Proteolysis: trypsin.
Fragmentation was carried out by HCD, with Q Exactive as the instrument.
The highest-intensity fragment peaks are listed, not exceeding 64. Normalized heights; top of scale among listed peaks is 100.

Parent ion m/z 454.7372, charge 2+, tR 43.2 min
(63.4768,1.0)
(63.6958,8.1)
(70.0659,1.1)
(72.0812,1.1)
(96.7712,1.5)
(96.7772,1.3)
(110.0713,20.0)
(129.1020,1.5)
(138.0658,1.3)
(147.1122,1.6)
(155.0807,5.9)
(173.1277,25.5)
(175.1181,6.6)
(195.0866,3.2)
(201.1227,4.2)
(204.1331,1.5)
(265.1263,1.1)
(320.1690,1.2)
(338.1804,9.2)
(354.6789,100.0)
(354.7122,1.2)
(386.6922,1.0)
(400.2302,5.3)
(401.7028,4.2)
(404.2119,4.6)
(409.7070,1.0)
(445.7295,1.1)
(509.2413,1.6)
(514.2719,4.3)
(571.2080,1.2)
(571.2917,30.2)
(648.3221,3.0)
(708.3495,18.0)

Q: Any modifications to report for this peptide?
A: Modifications to report: none.

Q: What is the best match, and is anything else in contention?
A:
* TVHGNPQR [firm]

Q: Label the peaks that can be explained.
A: 70.0659 imm. P | 72.0812 imm. V | 110.0713 imm. H | 173.1277 a2 | 175.1181 y1 | 195.0866 internal HG | 201.1227 b2 | 320.1690 b3-H2O | 338.1804 b3 | 354.6789 y6++ | 400.2302 y3 | 404.2119 y7++ | 445.7295 precursor-H2O++ | 509.2413 b5 | 514.2719 y4 | 571.2917 y5 | 708.3495 y6

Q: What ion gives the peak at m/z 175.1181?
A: m/z 175.1181 is labelled y1, which refers to the last residue (R), charge 1+.

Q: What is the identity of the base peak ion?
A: The annotation at m/z 354.6789 is y6++, which stands for the last 6 residues (HGNPQR), charge 2+.

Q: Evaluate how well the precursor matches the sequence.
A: Error in ppm: -2.8 (calculated m/z 454.7385).

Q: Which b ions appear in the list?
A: b2, b3 and b5.